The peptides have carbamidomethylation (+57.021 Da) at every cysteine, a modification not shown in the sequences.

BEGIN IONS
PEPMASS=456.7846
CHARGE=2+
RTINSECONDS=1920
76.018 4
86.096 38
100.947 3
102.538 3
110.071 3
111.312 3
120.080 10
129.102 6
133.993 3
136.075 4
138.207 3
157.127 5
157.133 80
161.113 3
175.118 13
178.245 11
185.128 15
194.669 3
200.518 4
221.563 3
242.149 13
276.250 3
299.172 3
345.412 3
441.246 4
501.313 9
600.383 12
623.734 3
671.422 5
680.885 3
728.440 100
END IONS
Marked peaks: y1 +R at 175.118 | y4 +NVI at 501.313 | y5 +V at 600.383 | y6 +A at 671.422 | y7 +G at 728.440 | b2 +AI at 185.128 | b3 +G at 242.149 | a2 at 157.133 | Imm-L/I at 86.096
Rank 1: AIGAVNVIR
Probability correct: 99%
Mods: none
Formula: C40H73N13O11
Monoisotopic mass: 911.5553 Da
Matched intensity: 76%
Bonds covered: 5 of 8
Neutral mass: 911.555 Da
Order not shown by the fragments: A1-I2, N6-I8

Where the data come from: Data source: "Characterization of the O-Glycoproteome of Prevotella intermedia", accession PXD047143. Taxonomy: Prevotella intermedia ATCC 25611 = DSM 20706. Prevotella intermedia was fractionated into membrane, soluble, detergent-extracted inner membrane and outer membrane vesicle samples to characterise its O-glycoproteome. Some membrane and vesicle samples were partially deglycosylated with trifluoromethanesulfonic acid. Proteins were separated by SDS-PAGE into 12 gel segments, digested and analysed by LC-MS/MS. Recorded for this sample: strain: ATCC 25611. Digestion was done with trypsin. Spectrometer: Orbitrap Fusion Lumos.